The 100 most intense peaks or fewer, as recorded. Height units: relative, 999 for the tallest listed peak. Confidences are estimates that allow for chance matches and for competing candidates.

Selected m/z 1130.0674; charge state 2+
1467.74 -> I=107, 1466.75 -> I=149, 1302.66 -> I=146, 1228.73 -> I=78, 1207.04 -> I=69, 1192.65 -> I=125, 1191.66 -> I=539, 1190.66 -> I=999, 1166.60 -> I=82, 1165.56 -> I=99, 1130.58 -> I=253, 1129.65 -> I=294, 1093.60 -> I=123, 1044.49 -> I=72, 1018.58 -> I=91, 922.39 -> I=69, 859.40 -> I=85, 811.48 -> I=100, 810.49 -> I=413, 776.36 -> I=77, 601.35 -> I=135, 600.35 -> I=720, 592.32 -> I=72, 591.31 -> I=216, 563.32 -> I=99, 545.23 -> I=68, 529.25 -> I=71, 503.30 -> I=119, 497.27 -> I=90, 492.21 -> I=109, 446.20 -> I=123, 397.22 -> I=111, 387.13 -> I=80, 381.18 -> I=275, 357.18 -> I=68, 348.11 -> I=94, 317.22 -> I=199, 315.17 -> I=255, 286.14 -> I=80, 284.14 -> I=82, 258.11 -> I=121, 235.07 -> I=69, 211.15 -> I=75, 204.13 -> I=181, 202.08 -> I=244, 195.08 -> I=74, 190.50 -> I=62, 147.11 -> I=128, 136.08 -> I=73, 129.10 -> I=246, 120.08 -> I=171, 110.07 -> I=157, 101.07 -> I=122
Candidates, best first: {"SNLMM(ox)SLFEPGPEPLPWLGK": "probable, 95%"}
Chemical formula: C104H159N23O29S2 | Intensity explained: 63% | Bonds covered: 11 of 19 | Protein: Integrator complex subunit 14 (INTS14, Q96SY0) | Residues: 346-365 | Species: Homo sapiens | Neutral mass: 2258.120 Da | Residues the ladder does not order: S1-N2, M5-E9, G11-E13, P14-L15
Identified fragments: imm F = 120.08, y1-H2O = 129.10, y1 = 147.11, b2 = 202.08, y2 = 204.13, internal PL = 211.15, internal M(ox)S = 235.07, internal PW = 284.14, b3 = 315.17, y3 = 317.22, internal EPGP = 381.18, b4 = 446.20, y4 = 503.30, internal PGPEPL = 591.31, internal PGPEPL 13C = 592.32, y5 = 600.35, y5 13C = 601.35, y7 = 810.49, y10 = 1093.60, y11 = 1190.66, y11 13C = 1191.66, y12-NH3 = 1302.66

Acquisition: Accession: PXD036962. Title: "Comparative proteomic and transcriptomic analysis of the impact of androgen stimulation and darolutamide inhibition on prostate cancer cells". Sample from Homo sapiens. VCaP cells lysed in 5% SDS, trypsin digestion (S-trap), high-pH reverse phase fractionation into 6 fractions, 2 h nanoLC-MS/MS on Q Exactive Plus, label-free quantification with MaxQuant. The sample: strain: VCaP; material: prostate cancer cell line. The proteins had been digested by trypsin. Instrument: Q Exactive Plus (fragmentation by HCD).